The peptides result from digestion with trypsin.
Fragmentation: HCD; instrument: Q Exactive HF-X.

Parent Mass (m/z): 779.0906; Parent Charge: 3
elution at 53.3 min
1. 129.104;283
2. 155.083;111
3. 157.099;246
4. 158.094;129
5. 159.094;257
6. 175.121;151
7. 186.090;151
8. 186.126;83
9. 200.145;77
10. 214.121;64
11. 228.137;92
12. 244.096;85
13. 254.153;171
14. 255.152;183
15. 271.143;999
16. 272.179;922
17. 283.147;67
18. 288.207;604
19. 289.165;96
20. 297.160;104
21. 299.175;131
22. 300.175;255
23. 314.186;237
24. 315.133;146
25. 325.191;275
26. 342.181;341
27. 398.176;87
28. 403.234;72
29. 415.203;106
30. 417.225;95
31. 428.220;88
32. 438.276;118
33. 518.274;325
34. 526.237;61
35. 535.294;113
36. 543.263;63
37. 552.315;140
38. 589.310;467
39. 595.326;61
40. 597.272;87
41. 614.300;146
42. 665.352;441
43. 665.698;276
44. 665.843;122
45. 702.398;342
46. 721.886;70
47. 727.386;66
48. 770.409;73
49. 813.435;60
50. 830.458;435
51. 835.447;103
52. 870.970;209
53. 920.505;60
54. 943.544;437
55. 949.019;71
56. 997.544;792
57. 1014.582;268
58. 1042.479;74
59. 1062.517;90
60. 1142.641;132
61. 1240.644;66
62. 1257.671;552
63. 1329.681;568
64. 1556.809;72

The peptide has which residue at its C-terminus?
R, that is, arginine.

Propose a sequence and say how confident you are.
GVNAPGVAINLPGITEKDADDIR (99%)

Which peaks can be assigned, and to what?
y1	175.121
y2	288.207
y3	403.234
y9	1062.517
y12	1329.681
y13^2	721.886
y14	1556.809
y15^2	835.447
y16^2	870.970
y17^2	920.505
y18^2	949.019
y19^2	997.544
b2	157.099
b3	271.143
b4	342.181
b7	595.326
y1-17	158.094
b13-18	1142.641
a2	129.104
a4	314.186
internal-GVA	228.137
internal-PGV	254.153
internal-AIN	299.175
internal-NLP	325.191
internal-INLP	438.276
Probable second peptide in the scan: WIDQALQLATQNR (2+, m/z 778.92): y2 289.165, b2 300.175, b3 415.203, y3 417.225, y4 518.274, b4 543.263, y5 589.310, b5 614.300, y6 702.398, b6 727.386, y7 830.458, y8 943.544, y9 1014.582, y11 1257.671